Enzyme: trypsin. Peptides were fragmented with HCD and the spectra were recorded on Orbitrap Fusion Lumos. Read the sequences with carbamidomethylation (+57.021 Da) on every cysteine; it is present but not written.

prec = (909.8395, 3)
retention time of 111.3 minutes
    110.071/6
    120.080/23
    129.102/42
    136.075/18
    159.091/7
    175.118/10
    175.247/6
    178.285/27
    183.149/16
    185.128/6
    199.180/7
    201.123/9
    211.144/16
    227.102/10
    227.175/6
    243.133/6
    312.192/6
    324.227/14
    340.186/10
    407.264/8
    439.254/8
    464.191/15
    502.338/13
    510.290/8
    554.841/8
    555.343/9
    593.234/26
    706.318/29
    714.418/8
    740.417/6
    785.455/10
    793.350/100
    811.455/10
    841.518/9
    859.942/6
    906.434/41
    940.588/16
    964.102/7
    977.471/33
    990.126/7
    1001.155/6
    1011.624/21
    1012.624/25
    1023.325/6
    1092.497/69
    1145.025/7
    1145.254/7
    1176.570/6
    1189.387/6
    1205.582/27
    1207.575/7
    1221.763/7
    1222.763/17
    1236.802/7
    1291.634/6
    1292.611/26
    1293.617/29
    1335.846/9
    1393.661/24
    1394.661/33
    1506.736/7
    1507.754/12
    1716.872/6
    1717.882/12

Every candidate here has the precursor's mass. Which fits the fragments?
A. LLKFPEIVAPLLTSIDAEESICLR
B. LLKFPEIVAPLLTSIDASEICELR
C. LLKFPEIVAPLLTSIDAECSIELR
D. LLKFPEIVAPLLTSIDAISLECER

D, that is, LLKFPEIVAPLLTSIDAISLECER.

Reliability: 99%
Peak assignments:
y(6)+	793.350
y(9)+	1092.497
y(7)+	906.434
y(8)+	977.471
y(12)+ M+1	1394.661
y(11)+ M+1	1293.617
y(5)+	706.318
y(10)+	1205.582
y(4)+	593.234
y(11)+	1292.611
b(9)+ M+1	1012.624
y(12)+	1393.661
imm F	120.080
b(9)+	1011.624
PL internal	211.144
b(8)+	940.588
PL-CO internal	183.149
y(3)+	464.191
PLL internal	324.227
b(4)+	502.338
y(15)+ M+1	1717.882
y(1)+	175.118
PE internal	227.102
PEI internal	340.186
SI internal	201.123
b(10)++ M+1	555.343
b(7)+	841.518
PEIV internal	439.254
PEIVA internal	510.290
b(10)++	554.841
y(13)+	1506.736
b(11)+	1221.763
a(2)+	199.180
b(2)+	227.175
y(15)+	1716.872
EI internal	243.133
AI internal	185.128